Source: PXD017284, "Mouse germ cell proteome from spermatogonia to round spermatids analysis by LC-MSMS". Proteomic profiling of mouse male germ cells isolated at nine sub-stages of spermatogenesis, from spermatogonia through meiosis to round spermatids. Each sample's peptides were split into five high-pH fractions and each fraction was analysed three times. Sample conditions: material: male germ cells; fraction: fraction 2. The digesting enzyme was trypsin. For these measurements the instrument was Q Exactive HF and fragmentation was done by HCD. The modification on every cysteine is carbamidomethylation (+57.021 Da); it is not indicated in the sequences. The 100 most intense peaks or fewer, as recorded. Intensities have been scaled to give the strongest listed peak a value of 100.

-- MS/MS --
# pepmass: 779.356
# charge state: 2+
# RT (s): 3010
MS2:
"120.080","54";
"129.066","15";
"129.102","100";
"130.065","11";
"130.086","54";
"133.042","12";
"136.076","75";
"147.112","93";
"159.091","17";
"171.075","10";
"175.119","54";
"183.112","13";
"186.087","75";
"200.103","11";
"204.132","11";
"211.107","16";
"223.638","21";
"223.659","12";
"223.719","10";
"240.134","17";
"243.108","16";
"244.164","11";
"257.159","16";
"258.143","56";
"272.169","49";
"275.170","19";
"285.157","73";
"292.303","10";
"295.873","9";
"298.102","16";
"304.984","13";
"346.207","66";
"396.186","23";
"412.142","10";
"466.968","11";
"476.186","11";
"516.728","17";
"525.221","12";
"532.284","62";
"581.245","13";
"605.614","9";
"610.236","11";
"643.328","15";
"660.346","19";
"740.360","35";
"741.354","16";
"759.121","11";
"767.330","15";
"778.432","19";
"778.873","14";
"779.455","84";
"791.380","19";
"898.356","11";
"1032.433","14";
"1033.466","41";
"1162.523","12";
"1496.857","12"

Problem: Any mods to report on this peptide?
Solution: Yes. The peptide carries the following: cyclisation to pyroglutamate on the N-terminus.

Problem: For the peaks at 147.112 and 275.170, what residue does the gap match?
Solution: The spacing of 128.058 matches glutamine (Q), whose residue mass is 128.059.

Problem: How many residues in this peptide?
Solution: It contains 13 residues.

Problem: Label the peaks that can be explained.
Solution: 147.112 [y1 +K]; 275.170 [y2 +Q]; 346.207 [y3 +A]; 532.284 [y4 +W]; 660.346 [y5 +Q]; 791.380 [y6 +M]; 1162.523 [y9 +ENQ]; 211.107 [b2 +[Gln->pyro-Glu]-QV]; 396.186 [b4 +GQ]; 525.221 [b5 +E]; 767.330 [b7 +NQ]; 898.356 [b8 +M]; 129.102 [y1-H2O]; 130.086 [y1-NH3]; 257.159 [y2-H2O]; 258.143 [y2-NH3]; 183.112 [a2]; 240.134 [a3]; 285.157 [VGQ internal]; 159.091 [imm W]

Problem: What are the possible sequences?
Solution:
#1 [Gln->pyro-Glu]-QVGQENQMQWAQK, probability 99%

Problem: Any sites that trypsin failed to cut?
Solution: There are none.

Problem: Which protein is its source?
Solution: Maleylacetoacetate isomerase (Gstz1, Q9WVL0), residues 121 to 133.

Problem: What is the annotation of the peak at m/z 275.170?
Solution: The ion y2 gives the peak at m/z 275.170; it corresponds to the last 2 residues (QK), charge 1+.

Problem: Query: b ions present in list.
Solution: b2, b4, b5, b7 and b8.